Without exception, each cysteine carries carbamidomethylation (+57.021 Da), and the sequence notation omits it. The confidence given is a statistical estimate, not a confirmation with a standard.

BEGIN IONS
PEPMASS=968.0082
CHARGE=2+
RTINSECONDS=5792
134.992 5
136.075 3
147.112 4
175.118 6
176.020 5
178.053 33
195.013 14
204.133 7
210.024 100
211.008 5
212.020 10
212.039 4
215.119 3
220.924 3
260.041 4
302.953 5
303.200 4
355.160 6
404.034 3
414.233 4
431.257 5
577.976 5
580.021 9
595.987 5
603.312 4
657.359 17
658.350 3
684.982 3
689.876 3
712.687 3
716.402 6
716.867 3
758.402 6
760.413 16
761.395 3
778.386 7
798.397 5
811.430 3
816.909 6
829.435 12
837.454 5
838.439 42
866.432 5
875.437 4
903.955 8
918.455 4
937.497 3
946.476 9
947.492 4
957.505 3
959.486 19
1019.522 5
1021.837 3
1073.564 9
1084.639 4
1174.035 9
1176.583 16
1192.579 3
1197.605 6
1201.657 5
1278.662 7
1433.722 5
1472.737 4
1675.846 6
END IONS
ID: KMPFTEKIMATPEQVGK
Reliability: near certain
Elemental formula: C86H143N21O25S2
Monoisotopic mass: 1934.0005 Da
Error: +0.7 ppm
Bond coverage: 11 of 16
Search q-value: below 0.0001
Source protein: X-ray repair cross-complementing protein 6 (XRCC6, P12956)
Position in protein: 445-461
Organism: Homo sapiens
Measured neutral mass: 1934.002 Da
Order not shown by the fragments: P3-E6, I8-M9, P12-E13
Matched peaks: y(1) = 147.112; y(2) = 204.133; y(3) = 303.200; y(4) = 431.257; y(6) = 657.359; y(7) = 758.402; y(8) = 829.435; y(10) = 1073.564; y(11) = 1201.657; y(15) = 1675.846; y(15)²⁺ = 838.439; y(16)²⁺ = 903.955; b(11) = 1278.662; b(14)²⁺ = 816.909; b(15)²⁺ = 866.432; y(4)-NH3 = 414.233; y(8)-H2O = 811.430; b(8)-H2O = 957.505; prec-NH3²⁺ = 959.486; int(PEQ) = 355.160; int(PFTEK) = 603.312

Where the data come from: Organisms in this study: Homo sapiens and Mus musculus. enzyme=trypsin. Analysis was carried out on Q Exactive.